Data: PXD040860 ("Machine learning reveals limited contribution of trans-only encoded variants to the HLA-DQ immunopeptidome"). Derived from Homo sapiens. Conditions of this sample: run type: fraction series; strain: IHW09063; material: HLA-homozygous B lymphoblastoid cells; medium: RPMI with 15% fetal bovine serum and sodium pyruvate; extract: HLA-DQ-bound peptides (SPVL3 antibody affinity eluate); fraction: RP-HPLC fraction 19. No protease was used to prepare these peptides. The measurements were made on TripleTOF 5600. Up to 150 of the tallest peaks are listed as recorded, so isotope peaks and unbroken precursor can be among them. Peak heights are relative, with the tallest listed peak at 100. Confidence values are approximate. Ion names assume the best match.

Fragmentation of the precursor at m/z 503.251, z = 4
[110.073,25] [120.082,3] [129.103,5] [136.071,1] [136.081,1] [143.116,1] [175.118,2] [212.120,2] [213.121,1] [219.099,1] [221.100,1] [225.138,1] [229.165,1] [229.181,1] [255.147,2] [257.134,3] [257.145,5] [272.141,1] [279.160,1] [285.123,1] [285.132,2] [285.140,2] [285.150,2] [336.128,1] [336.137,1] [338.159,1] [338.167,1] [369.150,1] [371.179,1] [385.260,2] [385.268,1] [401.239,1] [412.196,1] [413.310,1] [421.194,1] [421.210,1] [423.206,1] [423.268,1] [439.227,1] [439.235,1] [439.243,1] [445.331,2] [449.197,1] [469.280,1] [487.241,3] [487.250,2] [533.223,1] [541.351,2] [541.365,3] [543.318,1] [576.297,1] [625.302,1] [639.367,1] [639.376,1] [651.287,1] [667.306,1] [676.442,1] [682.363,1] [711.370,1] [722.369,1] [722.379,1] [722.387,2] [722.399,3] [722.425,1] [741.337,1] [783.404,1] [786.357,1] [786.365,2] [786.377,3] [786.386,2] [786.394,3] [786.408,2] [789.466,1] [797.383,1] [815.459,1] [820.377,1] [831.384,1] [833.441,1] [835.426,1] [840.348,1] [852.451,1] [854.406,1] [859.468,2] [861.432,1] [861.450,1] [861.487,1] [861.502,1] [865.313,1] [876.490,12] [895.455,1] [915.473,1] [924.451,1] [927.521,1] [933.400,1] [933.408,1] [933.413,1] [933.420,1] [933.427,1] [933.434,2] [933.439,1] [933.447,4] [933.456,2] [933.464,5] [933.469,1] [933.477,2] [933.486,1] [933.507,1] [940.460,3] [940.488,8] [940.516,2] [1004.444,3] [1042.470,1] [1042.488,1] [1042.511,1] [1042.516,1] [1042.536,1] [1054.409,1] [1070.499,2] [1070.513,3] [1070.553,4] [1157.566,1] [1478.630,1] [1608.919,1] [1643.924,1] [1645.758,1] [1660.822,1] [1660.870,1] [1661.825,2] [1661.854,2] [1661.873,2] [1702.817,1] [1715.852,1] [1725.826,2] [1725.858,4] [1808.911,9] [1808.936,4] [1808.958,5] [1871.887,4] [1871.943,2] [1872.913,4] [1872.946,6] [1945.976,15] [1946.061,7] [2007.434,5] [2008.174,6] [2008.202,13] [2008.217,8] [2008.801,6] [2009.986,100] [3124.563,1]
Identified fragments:
* 175.118 = y1 +R
* 385.260 = y3 +LP
* 541.351 = y4 +R
* 940.488 = y7 +HM(ox)D
* 1725.858 = y14
* 1872.913 = y15 +F
* 285.132 = b2 +HF
* 741.337 = b6
* 371.179 = b6^2
* 854.406 = b7 +I
* 1070.499 = b9 +TD
* 255.147 = y2-17
* 639.367 = y5-17
* 786.394 = y6-17
* 876.490 = y7-64
* 1661.854 = y14-64
* 1808.911 = y15-64
* 338.159 = b3-18
* 257.145 = a2
* 1042.511 = a9
* 487.250 = precursor-64^4
* 2009.986 = precursor
* 110.073 = immonium H
* 120.082 = immonium F
Suggested sequence: HFANRDITDHM(ox)DRLPR, probability 0.90
Molecular formula: C84H132N30O26S; Explained intensity: 46%; Backbone bonds with an ion: 8 of 15; Order not fixed by the main ion series: A3-D6, T8-D9, H10-D12, L14-P15